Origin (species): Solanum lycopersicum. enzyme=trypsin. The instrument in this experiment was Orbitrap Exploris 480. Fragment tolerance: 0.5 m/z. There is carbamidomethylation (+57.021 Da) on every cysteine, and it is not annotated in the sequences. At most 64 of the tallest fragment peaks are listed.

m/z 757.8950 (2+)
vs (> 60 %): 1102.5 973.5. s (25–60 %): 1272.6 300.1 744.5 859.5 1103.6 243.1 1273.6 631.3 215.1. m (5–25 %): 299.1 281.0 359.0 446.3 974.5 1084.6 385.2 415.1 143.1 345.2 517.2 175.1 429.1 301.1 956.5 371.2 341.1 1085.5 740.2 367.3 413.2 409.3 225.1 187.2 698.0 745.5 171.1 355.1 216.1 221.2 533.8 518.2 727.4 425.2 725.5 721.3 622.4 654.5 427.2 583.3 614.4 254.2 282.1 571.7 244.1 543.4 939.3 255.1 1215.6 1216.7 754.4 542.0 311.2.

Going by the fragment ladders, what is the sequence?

A neutral mass of 1513.775 Da follows from the precursor at m/z 757.8950 with charge 2+.

y-ion ladder, read starting at the C-terminus, from H2O plus a proton (19.018):
y1 175.1: +156.1 = R
y3 345.2: +170.1 = perhaps A + V, or G + L/I (order unknown)
y4 446.3: +101.1 = T
y5 517.2: +70.9 = A
y6 631.3: +114.1 = N
y7 744.5: +113.2 = L/I
y8 859.5: +115.0 = D
y9 973.5: +114.0 = N
y10 1102.5: +129.0 = E
y11 1215.6: +113.1 = L/I
y12 1272.6: +57.0 = G
MH+ exceeds the last y ion by 242.2, corresponding to perhaps E + L/I, or K/Q + N (order unknown)

b ladder, read from the N-terminal end, beginning with a proton (1.007):
b2 243.1: +242.1 = perhaps E + L/I, or K/Q + N (order unknown)
b3 300.1: +57.0 = G
b4 413.2: +113.1 = L/I

From these steps alone: {242.1}GLENDLNAT{170.1}R. L = Leu or Ile.

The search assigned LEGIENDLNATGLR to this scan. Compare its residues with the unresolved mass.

LE weighs 242.127, for the gap of 242.1.
GL weighs 170.106, for the gap of 170.1.
Total: 1513.774 Da calculated, 1513.775 Da from the precursor.

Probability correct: 99%
Fragment ions:
- y1, 175.1
- a2, 215.1
- b2-H2O, 225.1
- b2, 243.1
- b3, 300.1
- y3, 345.2
- a4, 385.2
- b4, 413.2
- y4, 446.3
- y5, 517.2
- y6-NH3, 614.4
- y6, 631.3
- y7-NH3, 727.4
- y7, 744.5
- y7 iso1, 745.5
- b7-NH3, 754.4
- y8, 859.5
- y9-NH3, 956.5
- y9, 973.5
- y9 iso1, 974.5
- y10-H2O, 1084.6
- y10, 1102.5
- y10 iso1, 1103.6
- y11, 1215.6
- y12, 1272.6
- y12 iso1, 1273.6